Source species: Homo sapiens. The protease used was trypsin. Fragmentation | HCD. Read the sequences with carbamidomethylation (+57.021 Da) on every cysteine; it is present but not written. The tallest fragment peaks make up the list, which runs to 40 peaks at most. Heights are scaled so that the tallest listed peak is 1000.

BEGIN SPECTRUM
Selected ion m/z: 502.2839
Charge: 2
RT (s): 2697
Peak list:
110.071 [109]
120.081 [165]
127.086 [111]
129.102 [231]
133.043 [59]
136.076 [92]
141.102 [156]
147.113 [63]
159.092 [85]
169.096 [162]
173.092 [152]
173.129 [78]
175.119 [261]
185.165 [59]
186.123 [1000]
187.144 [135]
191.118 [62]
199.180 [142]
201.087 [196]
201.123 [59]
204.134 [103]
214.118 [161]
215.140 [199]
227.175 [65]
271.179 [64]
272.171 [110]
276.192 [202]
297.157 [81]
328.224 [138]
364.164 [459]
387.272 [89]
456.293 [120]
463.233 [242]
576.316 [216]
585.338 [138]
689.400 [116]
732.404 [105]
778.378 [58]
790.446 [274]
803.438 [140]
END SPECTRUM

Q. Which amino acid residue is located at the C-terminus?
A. Lysine (K)

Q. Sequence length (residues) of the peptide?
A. 9 residues in total.

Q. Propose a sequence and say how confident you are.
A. NVTLLVCGK 99%

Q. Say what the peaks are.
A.
mz,ion
147.113,y1
204.134,y2
364.164,y3
463.233,y4
576.316,y5
689.400,y6
790.446,y7
214.118,b2
129.102,y1-H2O
297.157,b3-H2O
186.123,a2
173.129,int VT-CO
187.144,int TL-CO
199.180,int LL-CO
201.123,int VT
215.140,int TL
227.175,int LL
328.224,int TLL
133.043,Imm-C(cam)

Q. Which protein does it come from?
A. Na(+)/H(+) exchange regulatory cofactor NHE-RF3 (PDZK1, Q5T2W1), residues 449 to 457 (other genes whose proteins hold it: 1).

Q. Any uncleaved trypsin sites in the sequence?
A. None present.

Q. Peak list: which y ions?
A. y1, y2, y3, y4, y5, y6 and y7.